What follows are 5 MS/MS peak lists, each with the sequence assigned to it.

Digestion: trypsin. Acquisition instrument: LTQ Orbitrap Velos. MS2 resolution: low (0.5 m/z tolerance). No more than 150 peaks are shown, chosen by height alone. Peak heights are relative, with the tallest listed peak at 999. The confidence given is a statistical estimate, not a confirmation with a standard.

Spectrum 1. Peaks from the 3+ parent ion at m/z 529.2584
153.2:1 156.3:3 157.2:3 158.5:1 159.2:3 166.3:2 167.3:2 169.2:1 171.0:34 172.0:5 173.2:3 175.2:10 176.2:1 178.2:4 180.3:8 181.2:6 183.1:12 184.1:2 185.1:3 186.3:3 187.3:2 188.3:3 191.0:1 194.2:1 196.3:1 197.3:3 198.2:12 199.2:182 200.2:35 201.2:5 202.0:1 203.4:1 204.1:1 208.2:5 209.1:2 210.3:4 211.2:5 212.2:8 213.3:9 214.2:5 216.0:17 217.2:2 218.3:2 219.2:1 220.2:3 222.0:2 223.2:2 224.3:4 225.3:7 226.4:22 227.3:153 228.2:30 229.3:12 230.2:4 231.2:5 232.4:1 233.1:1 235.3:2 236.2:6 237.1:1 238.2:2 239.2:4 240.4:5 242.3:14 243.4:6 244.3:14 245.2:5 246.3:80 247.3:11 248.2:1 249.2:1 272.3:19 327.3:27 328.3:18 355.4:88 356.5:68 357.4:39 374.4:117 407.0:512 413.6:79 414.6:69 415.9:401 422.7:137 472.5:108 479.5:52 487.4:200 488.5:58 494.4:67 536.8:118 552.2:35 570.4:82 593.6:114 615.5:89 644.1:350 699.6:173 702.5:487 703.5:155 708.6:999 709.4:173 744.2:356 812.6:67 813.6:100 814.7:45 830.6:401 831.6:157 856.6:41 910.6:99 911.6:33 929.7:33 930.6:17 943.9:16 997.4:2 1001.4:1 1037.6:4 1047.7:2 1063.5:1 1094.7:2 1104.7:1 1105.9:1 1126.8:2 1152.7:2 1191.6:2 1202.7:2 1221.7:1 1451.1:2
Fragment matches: 479.5 [y7++], 536.8 [y8++], 593.6 [y9++], 644.1 [y10++], 708.6 [y11++], 472.5 [y11+++], 744.2 [y12++], 171.0 [b2], 699.6 [y11-H2O++]
Call: VAETLDEYRGNYR (0.99)
Modified residues: none
Calculated monoisotopic mass: 1584.7532 Da
Matched intensity: 33%
Bonds covered: 6 of 12
Stretches of unproven order: E7-R13

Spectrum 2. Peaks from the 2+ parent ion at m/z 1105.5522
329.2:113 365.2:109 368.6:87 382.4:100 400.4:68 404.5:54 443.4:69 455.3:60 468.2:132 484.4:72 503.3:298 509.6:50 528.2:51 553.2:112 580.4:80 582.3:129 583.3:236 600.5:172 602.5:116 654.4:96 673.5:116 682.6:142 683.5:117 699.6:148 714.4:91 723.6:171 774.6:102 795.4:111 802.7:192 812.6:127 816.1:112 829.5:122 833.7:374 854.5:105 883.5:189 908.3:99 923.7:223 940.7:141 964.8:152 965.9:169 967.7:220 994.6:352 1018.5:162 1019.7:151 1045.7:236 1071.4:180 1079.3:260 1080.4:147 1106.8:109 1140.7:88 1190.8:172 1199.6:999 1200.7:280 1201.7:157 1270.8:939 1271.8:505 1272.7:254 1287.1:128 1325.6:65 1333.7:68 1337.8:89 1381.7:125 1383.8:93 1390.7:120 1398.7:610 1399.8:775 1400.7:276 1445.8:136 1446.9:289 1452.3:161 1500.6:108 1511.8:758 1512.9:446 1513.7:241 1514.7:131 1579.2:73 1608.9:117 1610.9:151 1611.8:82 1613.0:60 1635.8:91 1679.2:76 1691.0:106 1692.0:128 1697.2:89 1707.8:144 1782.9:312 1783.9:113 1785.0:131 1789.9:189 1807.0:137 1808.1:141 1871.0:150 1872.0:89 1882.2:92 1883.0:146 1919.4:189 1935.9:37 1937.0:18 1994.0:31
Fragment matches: 503.3 [y4], 602.5 [y5], 673.5 [y6], 1199.6 [y10], 600.5 [y10++], 1270.8 [y11], 1398.7 [y12], 1511.8 [y13], 1610.9 [y14], 1782.9 [y16], 329.2 [b3], 812.6 [b8], 1608.9 [b15], 1807.0 [b17], 1381.7 [y12-NH3], 468.2 [b5-NH3], 582.3 [b6-H2O], 583.3 [b6-NH3], 795.4 [b8-NH3], 994.6 [b10-NH3], 1390.7 [b13-H2O], 1789.9 [b17-NH3], 400.4 [a4], 1200.7 [y10 isotope], 1271.8 [y11 isotope], 1512.9 [y13 isotope], 1611.8 [y14 isotope], 1783.9 [y16 isotope], 1808.1 [b17 isotope]
Call: QEAVGDVIQASFYEAVVEQK (0.99)
Modified residues: none
Calculated monoisotopic mass: 2209.0903 Da
Matched intensity: 45%
Bonds covered: 11 of 19
Stretches of unproven order: Q1-A3, G5-D6, S11-E14, E18-K20

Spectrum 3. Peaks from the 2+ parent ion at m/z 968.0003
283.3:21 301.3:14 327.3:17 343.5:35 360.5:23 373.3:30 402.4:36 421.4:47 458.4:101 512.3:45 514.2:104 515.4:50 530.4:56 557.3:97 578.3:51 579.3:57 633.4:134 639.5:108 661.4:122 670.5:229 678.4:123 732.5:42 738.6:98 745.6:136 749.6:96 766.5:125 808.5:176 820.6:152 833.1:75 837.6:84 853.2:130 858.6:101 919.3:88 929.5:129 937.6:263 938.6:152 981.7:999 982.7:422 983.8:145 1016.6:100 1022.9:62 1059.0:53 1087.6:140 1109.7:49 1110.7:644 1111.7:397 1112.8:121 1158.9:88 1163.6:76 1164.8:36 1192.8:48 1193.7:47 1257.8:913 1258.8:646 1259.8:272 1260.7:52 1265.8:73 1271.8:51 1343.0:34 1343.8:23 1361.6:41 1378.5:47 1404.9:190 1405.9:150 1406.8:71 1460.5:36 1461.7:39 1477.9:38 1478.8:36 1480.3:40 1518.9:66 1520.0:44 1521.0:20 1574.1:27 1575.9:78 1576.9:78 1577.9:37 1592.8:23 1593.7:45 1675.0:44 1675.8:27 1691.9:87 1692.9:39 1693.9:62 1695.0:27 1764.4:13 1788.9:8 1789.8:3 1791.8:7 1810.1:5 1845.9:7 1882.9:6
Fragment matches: 343.5 [y3], 458.4 [y4], 557.3 [y5], 670.5 [y6], 981.7 [y9], 1110.7 [y10], 1257.8 [y11], 1404.9 [y12], 1518.9 [y13], 853.2 [y15++], 678.4 [b6], 1265.8 [b11], 1477.9 [b13], 1592.8 [b14], 1691.9 [b15], 766.5 [y7-NH3], 514.2 [b5-NH3], 661.4 [b6-NH3], 808.5 [b7-NH3], 1675.0 [b15-NH3], 982.7 [y9 isotope], 1111.7 [y10 isotope], 1258.8 [y11 isotope], 1405.9 [y12 isotope], 1478.8 [b13 isotope], 1520.0 [y13 isotope], 1675.8 [b15-NH3 isotope], 1692.9 [b15 isotope]
Call: VMEGNFFEPTILVDVPK (0.99)
Modified residues: none
Calculated monoisotopic mass: 1933.9859 Da
Matched intensity: 59%
Bonds covered: 11 of 16
Stretches of unproven order: V1-M2, E3-G4, P9-I11, P16-K17

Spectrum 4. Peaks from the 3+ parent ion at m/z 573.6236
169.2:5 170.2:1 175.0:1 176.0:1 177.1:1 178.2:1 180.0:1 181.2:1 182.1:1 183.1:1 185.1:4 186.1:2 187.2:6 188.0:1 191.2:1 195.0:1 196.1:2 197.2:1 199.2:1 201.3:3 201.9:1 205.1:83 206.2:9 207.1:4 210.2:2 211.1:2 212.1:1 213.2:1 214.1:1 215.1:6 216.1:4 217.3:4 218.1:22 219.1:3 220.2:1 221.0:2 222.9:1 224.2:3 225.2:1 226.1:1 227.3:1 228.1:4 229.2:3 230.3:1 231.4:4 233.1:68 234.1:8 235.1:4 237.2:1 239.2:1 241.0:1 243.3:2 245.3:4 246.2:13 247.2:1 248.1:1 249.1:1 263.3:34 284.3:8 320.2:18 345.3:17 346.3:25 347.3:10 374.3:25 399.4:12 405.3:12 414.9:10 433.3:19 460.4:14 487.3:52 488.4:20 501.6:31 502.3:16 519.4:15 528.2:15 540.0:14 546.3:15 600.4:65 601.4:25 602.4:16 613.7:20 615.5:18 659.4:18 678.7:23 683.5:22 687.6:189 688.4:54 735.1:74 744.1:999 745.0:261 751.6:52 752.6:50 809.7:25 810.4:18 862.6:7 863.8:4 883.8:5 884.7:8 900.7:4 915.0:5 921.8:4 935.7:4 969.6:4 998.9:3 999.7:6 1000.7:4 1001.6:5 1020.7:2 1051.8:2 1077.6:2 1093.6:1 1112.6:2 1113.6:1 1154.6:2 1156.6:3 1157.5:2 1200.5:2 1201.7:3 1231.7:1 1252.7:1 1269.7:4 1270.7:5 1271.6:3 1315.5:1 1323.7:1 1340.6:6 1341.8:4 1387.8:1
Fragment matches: 218.1 [y2], 613.7 [y10++], 687.6 [y11++], 744.1 [y12++], 809.7 [y13++], 233.1 [b2], 346.3 [b3], 751.6 [b12++], 735.1 [y12-H2O++], 205.1 [a2]
Call: TMLFNIHTLEWDAK (0.90)
Modified residues: none
Calculated monoisotopic mass: 1717.8498 Da
Matched intensity: 57%
Bonds covered: 5 of 13
Stretches of unproven order: N5-D12, A13-K14

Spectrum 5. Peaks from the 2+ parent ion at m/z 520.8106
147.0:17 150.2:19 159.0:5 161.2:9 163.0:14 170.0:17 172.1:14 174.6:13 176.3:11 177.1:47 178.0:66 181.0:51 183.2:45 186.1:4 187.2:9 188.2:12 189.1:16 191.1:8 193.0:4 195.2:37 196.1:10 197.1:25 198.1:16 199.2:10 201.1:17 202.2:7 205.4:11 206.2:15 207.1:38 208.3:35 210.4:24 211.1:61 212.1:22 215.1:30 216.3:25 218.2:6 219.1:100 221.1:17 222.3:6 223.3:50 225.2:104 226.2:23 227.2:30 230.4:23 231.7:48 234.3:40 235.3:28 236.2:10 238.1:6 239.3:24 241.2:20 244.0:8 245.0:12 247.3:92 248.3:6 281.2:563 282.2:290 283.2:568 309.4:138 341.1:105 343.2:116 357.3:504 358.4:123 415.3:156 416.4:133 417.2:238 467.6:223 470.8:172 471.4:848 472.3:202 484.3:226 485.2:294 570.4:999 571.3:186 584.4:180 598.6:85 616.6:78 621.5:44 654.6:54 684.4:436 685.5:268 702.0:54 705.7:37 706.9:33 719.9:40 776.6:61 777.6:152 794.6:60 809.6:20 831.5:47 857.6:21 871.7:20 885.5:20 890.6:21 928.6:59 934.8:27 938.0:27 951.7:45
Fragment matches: 357.3 [y4], 471.4 [y5], 584.4 [y6], 794.6 [y8], 247.3 [b2], 570.4 [b5], 684.4 [b6], 951.7 [b9], 283.2 [y3-NH3], 777.6 [y8-NH3], 219.1 [a2], 358.4 [y4 isotope], 472.3 [y5 isotope], 571.3 [b5 isotope]
Call: FVPLLNGPLA (0.95)
Modified residues: none
Calculated monoisotopic mass: 1039.6066 Da
Matched intensity: 48%
Bonds covered: 5 of 9
Stretches of unproven order: F1-V2, P3-L4, G7-L9